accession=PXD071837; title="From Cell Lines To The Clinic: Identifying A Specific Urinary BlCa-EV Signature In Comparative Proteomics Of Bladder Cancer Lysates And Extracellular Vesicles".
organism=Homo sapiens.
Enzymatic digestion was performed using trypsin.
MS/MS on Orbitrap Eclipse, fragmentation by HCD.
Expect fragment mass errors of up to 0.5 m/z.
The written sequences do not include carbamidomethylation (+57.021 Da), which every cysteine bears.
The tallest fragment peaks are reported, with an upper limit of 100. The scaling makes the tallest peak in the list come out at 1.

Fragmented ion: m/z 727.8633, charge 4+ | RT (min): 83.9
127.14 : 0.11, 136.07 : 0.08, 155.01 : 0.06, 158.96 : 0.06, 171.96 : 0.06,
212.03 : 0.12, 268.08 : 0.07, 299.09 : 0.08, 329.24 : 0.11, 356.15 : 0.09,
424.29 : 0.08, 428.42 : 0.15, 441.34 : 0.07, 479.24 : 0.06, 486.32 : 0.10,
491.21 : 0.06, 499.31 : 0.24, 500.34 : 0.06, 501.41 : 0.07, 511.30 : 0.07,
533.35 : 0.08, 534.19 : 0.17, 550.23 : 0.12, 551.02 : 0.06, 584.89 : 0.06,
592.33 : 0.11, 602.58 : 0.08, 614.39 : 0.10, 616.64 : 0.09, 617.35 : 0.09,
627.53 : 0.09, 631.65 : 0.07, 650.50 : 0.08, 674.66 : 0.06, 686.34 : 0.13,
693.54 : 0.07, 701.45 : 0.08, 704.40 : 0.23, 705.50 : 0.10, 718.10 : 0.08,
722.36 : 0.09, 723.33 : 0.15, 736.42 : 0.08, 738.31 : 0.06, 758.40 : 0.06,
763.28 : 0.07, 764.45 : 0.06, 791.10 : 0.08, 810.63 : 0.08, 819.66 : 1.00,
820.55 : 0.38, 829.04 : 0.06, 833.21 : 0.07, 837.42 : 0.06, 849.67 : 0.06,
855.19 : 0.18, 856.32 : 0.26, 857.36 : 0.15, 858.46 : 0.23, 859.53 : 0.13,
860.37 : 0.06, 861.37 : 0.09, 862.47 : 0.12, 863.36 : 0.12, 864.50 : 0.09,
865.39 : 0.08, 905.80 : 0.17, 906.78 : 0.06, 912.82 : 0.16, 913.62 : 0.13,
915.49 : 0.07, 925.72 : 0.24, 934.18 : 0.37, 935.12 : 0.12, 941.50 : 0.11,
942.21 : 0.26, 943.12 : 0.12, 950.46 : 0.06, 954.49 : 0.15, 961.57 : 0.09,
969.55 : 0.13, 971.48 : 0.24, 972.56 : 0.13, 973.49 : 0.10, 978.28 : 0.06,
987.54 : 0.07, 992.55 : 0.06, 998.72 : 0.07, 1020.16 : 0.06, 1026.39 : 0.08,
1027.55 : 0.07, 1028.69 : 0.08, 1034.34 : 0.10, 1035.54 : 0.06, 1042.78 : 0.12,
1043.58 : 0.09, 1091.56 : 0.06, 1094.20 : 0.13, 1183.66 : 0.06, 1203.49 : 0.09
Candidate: GPPGPQGLPGLAGTAGEPGRDGNPGSDGLPGR
Reliability: very high
Modifications: none
Elemental formula: C122H194N40O43
Monoisotopic mass: 2907.4223 Da
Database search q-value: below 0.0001
Protein: Collagen alpha-1(III) chain (COL3A1, P02461)
Ion assignments:
a2: 127.14
b2: 155.01
y3: 329.24
y4-18: 424.29
y9^2: 428.42
y5: 499.31
y5+i: 500.34
b6: 534.19
y6: 614.39
b8-18: 686.34
y7: 701.45
b8: 704.40
b8+i: 705.50
y8: 758.40
y16^2: 791.10
y17^2: 819.66
y9-18: 837.42
y18^2: 855.19
b10: 858.46
b10+i: 859.53
y19^2: 905.80
y20^2: 934.18
b21^2: 942.21
b11-17: 954.49
y10 or y21^2: 969.55
b11: 971.48
b11+i: 972.56
y11 or y22^2: 1026.39
b12: 1042.78
b12+i: 1043.58
b14-17: 1183.66